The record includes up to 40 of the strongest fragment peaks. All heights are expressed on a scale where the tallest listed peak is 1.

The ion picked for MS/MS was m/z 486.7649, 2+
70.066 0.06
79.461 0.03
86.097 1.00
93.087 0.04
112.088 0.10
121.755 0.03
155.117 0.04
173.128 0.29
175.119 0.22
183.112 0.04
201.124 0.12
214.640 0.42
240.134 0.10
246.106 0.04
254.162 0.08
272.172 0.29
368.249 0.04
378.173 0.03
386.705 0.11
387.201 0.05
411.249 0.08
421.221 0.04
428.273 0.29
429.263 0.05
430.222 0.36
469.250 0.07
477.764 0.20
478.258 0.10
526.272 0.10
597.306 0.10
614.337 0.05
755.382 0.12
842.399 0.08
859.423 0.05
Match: LSGTADRPR
Est. probability: 99%
Precursor error: +0.4 ppm; Species: Streptococcus pneumoniae; Residues whose order the peaks leave open: G3-T4
Fragment assignments:
70.066 0.06 "immonium P"
79.461 0.03 "unknown"
86.097 1.00 "immonium L/I"
93.087 0.04 "unknown"
112.088 0.10 "immonium R-NH3"
121.755 0.03 "unknown"
155.117 0.04 "unknown"
173.128 0.29 "a2"
175.119 0.22 "y1"
183.112 0.04 "b2-H2O"
201.124 0.12 "b2"
214.640 0.42 "unknown"
240.134 0.10 "b3-H2O"
246.106 0.04 "unknown"
254.162 0.08 "y2-H2O"
272.172 0.29 "y2"
368.249 0.04 "unknown"
378.173 0.03 "unknown"
386.705 0.11 "y7^2"
387.201 0.05 "unknown"
411.249 0.08 "y3-NH3"
421.221 0.04 "y8-H2O^2"
428.273 0.29 "y3"
429.263 0.05 "unknown"
430.222 0.36 "b5"
469.250 0.07 "unknown"
477.764 0.20 "p-H2O^2"
478.258 0.10 "p-NH3^2"
526.272 0.10 "y4-NH3"
597.306 0.10 "y5-NH3"
614.337 0.05 "y5"
755.382 0.12 "y7-NH3"
842.399 0.08 "y8-NH3"
859.423 0.05 "y8"

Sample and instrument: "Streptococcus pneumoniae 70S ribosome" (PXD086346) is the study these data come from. Taxonomy: Streptococcus pneumoniae TIGR4. The enzyme used for digestion was trypsin. Acquisition was done on Q Exactive HF.